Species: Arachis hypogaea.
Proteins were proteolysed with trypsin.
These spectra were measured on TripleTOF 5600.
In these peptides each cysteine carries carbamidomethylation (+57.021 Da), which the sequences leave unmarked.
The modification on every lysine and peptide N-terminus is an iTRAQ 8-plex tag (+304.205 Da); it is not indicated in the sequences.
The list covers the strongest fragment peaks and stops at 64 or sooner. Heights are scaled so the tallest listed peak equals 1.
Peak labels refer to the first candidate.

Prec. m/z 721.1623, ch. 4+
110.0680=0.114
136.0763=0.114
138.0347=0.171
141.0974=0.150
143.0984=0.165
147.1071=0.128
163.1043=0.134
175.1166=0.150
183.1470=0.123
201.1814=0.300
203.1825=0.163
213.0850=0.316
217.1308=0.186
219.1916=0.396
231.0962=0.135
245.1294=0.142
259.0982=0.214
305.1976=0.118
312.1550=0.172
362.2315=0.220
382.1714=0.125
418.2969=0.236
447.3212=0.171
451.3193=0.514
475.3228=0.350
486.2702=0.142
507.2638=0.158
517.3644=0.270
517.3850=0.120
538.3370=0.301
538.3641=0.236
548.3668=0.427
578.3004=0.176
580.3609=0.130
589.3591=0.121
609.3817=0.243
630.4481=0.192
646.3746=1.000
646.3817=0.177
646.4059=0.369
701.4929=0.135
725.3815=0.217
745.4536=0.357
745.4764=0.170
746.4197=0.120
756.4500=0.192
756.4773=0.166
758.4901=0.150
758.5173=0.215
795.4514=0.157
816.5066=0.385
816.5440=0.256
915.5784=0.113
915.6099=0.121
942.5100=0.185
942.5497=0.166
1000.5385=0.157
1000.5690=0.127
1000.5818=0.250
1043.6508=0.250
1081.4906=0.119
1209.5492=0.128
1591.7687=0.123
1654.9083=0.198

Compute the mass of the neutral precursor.
Mass (neutral) 2880.620 Da, computed as (m/z − 1.00728) × 4.

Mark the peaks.
- 451.32: y1 +K
- 580.36: y2 +E
- 795.45: y4 +TN
- 942.51: y5 +F
- 1654.91: y13
- 418.30: b1 +L
- 517.36: b2 +V
- 630.45: b3 +I
- 701.49: b4 +A
- 816.51: b5 +D
- 915.58: b6 +V
- 1043.65: b8 +AG

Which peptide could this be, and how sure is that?
LVIADVAGLAPGTGSLTVFTNEK
P(correct): 0.99

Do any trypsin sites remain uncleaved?
No site was missed.

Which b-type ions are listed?
b1, b2, b3, b4, b5, b6 and b8.

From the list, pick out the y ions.
y1, y2, y4, y5 and y13.